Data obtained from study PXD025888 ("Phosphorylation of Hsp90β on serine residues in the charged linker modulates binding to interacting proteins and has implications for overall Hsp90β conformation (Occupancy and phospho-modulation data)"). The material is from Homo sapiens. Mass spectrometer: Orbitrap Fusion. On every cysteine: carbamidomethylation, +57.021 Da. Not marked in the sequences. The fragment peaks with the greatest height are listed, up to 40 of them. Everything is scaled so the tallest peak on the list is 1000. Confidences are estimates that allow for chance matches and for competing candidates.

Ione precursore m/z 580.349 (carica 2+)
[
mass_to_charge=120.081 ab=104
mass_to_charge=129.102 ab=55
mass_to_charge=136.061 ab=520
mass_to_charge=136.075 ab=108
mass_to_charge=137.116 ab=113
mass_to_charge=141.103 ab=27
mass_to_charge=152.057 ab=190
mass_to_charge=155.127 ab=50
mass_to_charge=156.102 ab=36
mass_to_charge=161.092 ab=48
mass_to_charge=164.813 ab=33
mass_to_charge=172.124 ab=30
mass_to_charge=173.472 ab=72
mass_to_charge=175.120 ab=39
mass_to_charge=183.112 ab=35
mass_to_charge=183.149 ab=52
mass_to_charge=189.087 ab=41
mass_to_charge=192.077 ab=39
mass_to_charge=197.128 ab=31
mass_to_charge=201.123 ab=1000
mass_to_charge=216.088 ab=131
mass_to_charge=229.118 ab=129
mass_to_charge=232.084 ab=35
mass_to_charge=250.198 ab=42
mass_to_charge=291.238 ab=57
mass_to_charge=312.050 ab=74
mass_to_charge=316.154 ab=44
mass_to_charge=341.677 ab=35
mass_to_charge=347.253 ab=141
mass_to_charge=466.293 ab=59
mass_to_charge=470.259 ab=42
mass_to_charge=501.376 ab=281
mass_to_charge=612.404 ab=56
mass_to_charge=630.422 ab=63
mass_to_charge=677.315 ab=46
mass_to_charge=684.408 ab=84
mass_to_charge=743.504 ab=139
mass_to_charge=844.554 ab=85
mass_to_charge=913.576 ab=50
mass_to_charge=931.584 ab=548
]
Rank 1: DISTLEPLK[Label:13C(6)15N(2)]K[Label:13C(6)15N(2)]
Reliability: leaning, 65%
Alternative assignments: DLSTIEPLK[Label:13C(6)15N(2)]K[Label:13C(6)15N(2)] [doubtful, 35%]
Neutral mass: 1158.683 Da
Assigned peaks (top candidate): [(137.116, "y1-H2O+"), (155.127, "y1+"), (161.092, "int(ST-CO)"), (189.087, "int(ST)"), (201.123, "a2+"), (229.118, "b2+"), (250.198, "int(LK[Label:13C(6)15N(2)])"), (291.238, "y2+"), (316.154, "b3+"), (347.253, "int(PLK[Label:13C(6)15N(2)])"), (466.293, "y8++"), (501.376, "y4+"), (612.404, "y5-H2O+"), (630.422, "y5+"), (743.504, "y6+"), (844.554, "y7+"), (913.576, "y8-H2O+"), (931.584, "y8+")]